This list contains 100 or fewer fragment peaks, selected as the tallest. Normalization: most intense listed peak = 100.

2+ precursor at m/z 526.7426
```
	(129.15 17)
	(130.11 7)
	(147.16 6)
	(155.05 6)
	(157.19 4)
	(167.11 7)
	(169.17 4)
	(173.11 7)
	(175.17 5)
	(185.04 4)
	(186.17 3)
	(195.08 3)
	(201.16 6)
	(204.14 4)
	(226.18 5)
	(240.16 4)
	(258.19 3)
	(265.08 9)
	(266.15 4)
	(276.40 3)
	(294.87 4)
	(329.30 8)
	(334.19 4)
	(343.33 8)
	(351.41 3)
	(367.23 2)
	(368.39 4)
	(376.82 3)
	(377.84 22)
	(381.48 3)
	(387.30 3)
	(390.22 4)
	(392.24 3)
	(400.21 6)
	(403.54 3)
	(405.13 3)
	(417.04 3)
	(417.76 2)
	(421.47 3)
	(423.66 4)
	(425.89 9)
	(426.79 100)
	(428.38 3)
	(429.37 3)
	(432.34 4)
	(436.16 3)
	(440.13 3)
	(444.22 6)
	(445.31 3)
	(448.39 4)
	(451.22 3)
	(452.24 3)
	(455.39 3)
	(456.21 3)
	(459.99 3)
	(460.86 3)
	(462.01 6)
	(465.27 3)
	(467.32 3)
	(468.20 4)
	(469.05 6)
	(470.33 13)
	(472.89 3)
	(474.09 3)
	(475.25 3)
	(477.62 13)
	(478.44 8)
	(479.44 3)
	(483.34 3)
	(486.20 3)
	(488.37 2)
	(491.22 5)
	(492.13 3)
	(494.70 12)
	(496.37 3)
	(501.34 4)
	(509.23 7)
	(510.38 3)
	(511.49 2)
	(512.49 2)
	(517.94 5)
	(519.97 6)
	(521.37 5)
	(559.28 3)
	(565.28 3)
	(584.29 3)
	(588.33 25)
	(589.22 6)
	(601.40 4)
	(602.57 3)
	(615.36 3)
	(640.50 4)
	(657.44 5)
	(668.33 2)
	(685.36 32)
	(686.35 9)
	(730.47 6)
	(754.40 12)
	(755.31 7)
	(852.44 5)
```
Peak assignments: a2 173.11, y1 175.17, b2 201.16, y6-98^2 329.30, b4-98 367.23, y7-98^2 377.84, y3 390.22, y7^2 426.79, b4 465.27, y8^2 470.33, parent-98^2 477.62, y4 491.22, b6-98 565.28, y5 588.33, y5 isotope 589.22, y7-98 754.40, y7 852.44
What it could be:
1. LSPS[+79.9663]PTSQR - 90%
2. TVEPNGVT[+79.9663]R - 5%
Modifications: phosphorylation on S4 | Chemical formula: C40H70N13O18P | Calculated monoisotopic mass: 1051.4699 Da | Error: +0.7 ppm | Explained intensity: 38% | Bond coverage: 6 of 8 | Order not fixed by the main ion series: P3-S4, S7-Q8

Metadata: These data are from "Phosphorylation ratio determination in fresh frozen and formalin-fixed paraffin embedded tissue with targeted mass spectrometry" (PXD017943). The sample is from Homo sapiens. Experimental condition: material: fresh frozen brain tissue; clinical group: normal brain. The spectra were recorded on Orbitrap Fusion Lumos. Expect fragment mass errors of up to 0.5 m/z.